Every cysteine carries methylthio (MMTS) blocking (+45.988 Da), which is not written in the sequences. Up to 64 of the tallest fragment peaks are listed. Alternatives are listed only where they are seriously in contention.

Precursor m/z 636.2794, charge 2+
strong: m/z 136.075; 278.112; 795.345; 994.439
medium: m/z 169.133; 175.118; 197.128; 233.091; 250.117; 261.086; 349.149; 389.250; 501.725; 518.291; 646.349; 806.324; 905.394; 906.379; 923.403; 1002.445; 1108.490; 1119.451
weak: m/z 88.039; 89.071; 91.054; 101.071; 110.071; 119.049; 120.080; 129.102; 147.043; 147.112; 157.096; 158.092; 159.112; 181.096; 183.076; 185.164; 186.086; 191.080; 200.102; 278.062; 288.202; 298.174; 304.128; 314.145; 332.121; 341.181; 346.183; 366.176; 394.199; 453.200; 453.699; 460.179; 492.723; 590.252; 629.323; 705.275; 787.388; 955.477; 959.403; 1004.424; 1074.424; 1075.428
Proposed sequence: YNAQCQETIR [very strong, 99%]
Modifications: only the fixed ones; Formula: C51H82N16O18S2; Error: +0.6 ppm; Share of listed intensity explained: 70%; Bonds covered: 9 of 9; From protein: Midkine (MDK, P21741); Location: 112-121; Stretches of unproven order: none
Fragment annotation: 101.071: imm. Q, 136.075: imm. Y, 158.092: y1-17, 175.118: y1, 186.086: int. NA, 200.102: int. AQ, 250.117: a2, 261.086: b2-17, 278.062: int. QC, 278.112: b2, 288.202: y2, 314.145: int. NAQ, 332.121: b3-17, 349.149: b3, 389.250: y3, 453.200: y7-18^2+, 453.699: y7-18^2+ iso1, 460.179: b4-17, 518.291: y4, 629.323: y5-17, 646.349: y5, 795.345: y6, 905.394: y7-18, 906.379: y7-17, 923.403: y7, 994.439: y8, 1108.490: y9

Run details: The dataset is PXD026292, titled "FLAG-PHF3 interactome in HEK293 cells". In terms of species, the sample is from Homo sapiens. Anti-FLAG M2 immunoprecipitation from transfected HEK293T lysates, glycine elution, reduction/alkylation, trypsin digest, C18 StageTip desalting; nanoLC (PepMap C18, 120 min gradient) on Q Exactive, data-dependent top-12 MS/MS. Enzyme used for proteolysis: trypsin. For these measurements the instrument was Q Exactive and fragmentation was done by HCD.